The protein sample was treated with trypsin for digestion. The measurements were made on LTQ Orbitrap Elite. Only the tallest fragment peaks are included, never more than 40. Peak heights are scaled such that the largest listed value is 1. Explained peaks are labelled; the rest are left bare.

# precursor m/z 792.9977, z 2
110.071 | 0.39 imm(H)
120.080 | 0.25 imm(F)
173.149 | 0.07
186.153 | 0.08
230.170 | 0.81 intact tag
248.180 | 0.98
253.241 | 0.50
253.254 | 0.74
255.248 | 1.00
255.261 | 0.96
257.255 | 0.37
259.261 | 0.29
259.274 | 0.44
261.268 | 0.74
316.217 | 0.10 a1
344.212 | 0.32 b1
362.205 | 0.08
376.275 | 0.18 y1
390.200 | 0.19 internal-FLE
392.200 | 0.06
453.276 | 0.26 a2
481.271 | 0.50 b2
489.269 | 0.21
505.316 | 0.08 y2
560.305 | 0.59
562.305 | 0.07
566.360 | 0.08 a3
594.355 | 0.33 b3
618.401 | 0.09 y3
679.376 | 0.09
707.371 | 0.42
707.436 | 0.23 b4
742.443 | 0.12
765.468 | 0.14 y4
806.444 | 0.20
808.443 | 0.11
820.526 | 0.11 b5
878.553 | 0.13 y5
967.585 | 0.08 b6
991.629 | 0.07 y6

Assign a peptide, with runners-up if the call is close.
(+229.16)-NHILLFLEK(+229.16), probability 0.99

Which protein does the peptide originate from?
Protein disulfide-isomerase (MGAL_10B011470, A0A8B6EJ02), residues 251 to 259; number of other genes with the same peptide: 1.

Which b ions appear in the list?
b1, b2, b3, b4, b5 and b6.

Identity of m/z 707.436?
The peak at m/z 707.436 comes from b4, that is, the first 4 residues (NHIL), charge 1+.